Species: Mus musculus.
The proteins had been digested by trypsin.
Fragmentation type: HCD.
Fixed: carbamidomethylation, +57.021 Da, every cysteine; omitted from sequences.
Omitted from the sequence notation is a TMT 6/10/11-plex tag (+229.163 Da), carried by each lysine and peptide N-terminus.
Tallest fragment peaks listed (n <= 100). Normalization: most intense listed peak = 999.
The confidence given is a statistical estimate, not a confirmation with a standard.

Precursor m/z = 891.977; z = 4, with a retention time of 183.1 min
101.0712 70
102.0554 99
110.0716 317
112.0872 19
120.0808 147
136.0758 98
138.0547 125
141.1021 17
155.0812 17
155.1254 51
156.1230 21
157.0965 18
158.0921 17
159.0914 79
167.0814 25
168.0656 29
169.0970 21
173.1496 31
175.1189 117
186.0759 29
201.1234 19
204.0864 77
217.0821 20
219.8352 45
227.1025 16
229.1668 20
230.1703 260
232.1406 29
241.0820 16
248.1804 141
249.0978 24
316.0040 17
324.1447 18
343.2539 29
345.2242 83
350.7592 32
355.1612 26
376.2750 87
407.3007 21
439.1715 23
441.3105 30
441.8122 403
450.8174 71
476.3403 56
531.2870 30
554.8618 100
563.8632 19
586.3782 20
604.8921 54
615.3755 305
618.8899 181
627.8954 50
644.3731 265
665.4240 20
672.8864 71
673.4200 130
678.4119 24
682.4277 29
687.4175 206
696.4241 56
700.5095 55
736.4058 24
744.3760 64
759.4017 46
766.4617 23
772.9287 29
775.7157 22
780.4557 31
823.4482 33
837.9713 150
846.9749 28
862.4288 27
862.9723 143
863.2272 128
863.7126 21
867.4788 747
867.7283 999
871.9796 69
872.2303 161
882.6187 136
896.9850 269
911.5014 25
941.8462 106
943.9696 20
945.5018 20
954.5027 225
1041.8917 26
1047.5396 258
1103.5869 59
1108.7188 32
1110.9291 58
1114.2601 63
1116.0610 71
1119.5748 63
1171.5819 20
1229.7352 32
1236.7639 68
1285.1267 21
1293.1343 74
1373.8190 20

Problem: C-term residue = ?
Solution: R = arginine.

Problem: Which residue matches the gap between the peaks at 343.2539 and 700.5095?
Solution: Observed 357.2556, residue mass 357.2579, matched to lysine (K) with a TMT 6/10/11-plex tag.

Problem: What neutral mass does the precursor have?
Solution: Applying (m/z − 1.00728) × 4 yields 3563.879 Da.

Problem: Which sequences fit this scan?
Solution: LKIS(+79.97)PEQHWDFTAEDLKDLGEIGR
Estimated probability: 0.99
Other contenders: n/a

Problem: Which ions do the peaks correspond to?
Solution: 101.0712 [imm(Q)], 102.0554 [imm(E)], 110.0716 [imm(H)], 112.0872 [imm(R-NH3)], 120.0808 [imm(F)], 158.0921 [y1-NH3], 159.0914 [imm(W)], 175.1189 [y1], 227.1025 [internal PE], 230.1703 [tag ion], 232.1406 [y2], 324.1447 [internal HW], 343.2539 [b1], 345.2242 [y3], 350.7592 [b2^2+], 355.1612 [internal PEQ], 407.3007 [b3^2+], 439.1715 [internal HWD], 441.8122 [b4-H3PO4^2+], 531.2870 [y5], 554.8618 [b6-H3PO4^2+], 586.3782 [internal DLK], 615.3755 [y9^2+], 618.8899 [b7-H3PO4^2+], 644.3731 [y6], 672.8864 [y10^2+], 687.4175 [b8-H3PO4^2+], 700.5095 [b2], 736.4058 [b8^2+], 744.3760 [y17^3+], 759.4017 [y7], 772.9287 [y12^2+], 780.4557 [b9-H3PO4^2+], 823.4482 [y13^2+], 837.9713 [b10-H3PO4^2+], 862.4288 [y20^3+], 867.4788 [prec-H3PO4^4+], 867.7283 [prec-H3PO4^4+ isotope], 882.6187 [b4-H3PO4], 896.9850 [y14^2+], 911.5014 [b11-H3PO4^2+], 945.5018 [y15-H2O^2+], 954.5027 [y15^2+], 1047.5396 [y16^2+], 1108.7188 [b6-H3PO4], 1116.0610 [y17^2+], 1119.5748 [b15-H3PO4^2+], 1171.5819 [y18-NH3^2+], 1229.7352 [y9], 1236.7639 [b7-H3PO4], 1293.1343 [y20^2+], 1373.8190 [b8-H3PO4]

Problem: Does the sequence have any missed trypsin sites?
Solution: 2; cleavage was missed after K2 and K17.

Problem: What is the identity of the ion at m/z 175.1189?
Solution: Ion: y1. m/z: 175.1189. Corresponds to the last residue (R), charge 1+.

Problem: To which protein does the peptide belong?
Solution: Dual specificity mitogen-activated protein kinase kinase 4 (Map2k4, P47809), residues 85 to 108.